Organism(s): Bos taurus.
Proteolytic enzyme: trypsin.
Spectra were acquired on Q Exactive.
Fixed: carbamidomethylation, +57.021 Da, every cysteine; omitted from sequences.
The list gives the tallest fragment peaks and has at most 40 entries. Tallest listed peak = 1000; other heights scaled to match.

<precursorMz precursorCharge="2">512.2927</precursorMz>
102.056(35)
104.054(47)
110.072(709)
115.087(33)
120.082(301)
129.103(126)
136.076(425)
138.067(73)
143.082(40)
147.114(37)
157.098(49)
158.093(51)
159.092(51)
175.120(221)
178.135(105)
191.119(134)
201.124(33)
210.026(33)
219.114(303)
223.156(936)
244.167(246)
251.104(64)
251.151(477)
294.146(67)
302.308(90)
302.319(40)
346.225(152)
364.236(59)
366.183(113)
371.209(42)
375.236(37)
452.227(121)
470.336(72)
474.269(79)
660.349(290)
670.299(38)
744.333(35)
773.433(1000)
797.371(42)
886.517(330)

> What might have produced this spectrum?
HIIWAVER
Confidence: almost certain

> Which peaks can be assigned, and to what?
Imm-E: 102.056
Imm-H: 110.072
y1-NH3: 158.093
Imm-W: 159.092
y1: 175.120
a2: 223.156
b2: 251.151
b3-H2O: 346.225
b3: 364.236
internal IWA: 371.209
y4: 474.269
y5: 660.349
y6: 773.433
y7: 886.517

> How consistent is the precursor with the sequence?
Using the theoretical m/z of 512.2904, one obtains an error of +4.6 ppm.

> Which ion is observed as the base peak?
At m/z 773.433 the ion is y6, which denotes the last 6 residues (IWAVER), charge 1+.

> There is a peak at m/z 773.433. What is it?
m/z 773.433 represents y6, namely the last 6 residues (IWAVER), charge 1+.

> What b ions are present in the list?
b2 and b3.